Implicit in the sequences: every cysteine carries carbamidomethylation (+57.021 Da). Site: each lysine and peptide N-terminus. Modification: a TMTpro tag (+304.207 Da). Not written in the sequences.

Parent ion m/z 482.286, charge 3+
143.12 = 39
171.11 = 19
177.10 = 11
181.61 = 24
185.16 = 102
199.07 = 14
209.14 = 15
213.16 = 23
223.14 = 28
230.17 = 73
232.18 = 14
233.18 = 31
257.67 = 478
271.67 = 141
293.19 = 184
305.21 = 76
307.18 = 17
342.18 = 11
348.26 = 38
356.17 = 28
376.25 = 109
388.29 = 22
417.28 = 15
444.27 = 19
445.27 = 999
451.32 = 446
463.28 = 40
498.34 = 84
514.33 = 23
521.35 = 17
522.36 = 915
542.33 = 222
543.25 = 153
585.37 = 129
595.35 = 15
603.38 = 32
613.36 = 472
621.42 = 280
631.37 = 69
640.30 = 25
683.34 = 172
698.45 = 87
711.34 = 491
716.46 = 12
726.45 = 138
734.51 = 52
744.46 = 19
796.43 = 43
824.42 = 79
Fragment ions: 451.32 -> y_1, 522.36 -> y_2, 621.42 -> y_3, 734.51 -> y_4, 376.25 -> b_1, 543.25 -> b_2, 640.30 -> b_3, 711.34 -> b_4, 824.42 -> b_5, 445.27 -> b_2-H3PO4, 542.33 -> b_3-H3PO4, 613.36 -> b_4-H3PO4, 726.45 -> b_5-H3PO4, 348.26 -> a_1, 683.34 -> a_4, 796.43 -> a_5, 143.12 -> internal VA-CO, 171.11 -> internal VA, 185.16 -> internal LV-CO, 213.16 -> internal LV, 305.21 -> tag ion
Peptide call: AS[Phospho]PALVAK - 99%
Chemical formula: C50[13C]14H112N11[15N]4O19P; Backbone bonds with an ion: 7 of 7; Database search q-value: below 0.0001; Protein's organism: Homo sapiens; Neutral mass: 1443.836 Da

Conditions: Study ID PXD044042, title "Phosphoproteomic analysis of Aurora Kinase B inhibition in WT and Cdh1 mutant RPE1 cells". The material is from Homo sapiens. Sample conditions: strain: RPE1; material: cells; tmt mix: wild type and Cdh1 mutant, barasertib and untreated. Proteins were proteolysed with trypsin. The measurements used Orbitrap Eclipse as the mass spectrometer and HCD for fragmentation.